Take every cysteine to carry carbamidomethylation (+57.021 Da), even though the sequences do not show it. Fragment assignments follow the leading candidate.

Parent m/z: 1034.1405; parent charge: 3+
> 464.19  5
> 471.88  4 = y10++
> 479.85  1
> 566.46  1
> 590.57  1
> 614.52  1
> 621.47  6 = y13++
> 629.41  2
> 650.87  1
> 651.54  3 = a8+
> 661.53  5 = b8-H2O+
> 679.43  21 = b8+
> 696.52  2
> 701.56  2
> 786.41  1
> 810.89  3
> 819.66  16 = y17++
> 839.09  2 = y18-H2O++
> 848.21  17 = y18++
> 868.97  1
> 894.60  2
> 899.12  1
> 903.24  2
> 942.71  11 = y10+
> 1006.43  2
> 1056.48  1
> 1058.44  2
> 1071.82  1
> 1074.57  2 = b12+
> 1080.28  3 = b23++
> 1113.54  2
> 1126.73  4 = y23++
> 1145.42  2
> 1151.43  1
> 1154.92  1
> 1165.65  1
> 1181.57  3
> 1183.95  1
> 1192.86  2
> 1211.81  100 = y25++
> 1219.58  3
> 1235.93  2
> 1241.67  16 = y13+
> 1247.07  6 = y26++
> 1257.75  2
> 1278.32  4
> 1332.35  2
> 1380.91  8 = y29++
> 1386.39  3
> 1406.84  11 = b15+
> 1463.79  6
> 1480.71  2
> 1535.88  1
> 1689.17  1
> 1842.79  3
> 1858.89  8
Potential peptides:
1) GLP[Oxidation]GPP[Oxidation]GAP[Oxidation]GPQGFQGP[Oxidation]PGEP[Oxidation]GEP[Oxidation]GASGPMGPR: long shot, 30%
2) GLP[Oxidation]GPP[Oxidation]GAP[Oxidation]GPQGFQGPP[Oxidation]GEP[Oxidation]GEPGASGPM[Oxidation]GPR: long shot, 10%
3) other: toss-up, 60%
These differ only in where the modification sits.
Observed mass: 3099.400 Da

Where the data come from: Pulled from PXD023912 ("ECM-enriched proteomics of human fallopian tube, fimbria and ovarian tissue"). Taxon: Homo sapiens. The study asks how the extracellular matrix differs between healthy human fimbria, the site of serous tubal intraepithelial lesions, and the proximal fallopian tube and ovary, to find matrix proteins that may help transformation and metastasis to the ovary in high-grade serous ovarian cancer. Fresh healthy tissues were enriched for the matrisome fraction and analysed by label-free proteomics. Sample details: material: ovary; clinical group: healthy; extract: ECM-enriched fraction. Digestion: trypsin. Spectrometer: Q Exactive. Fragment m/z values are accurate only to about 0.5.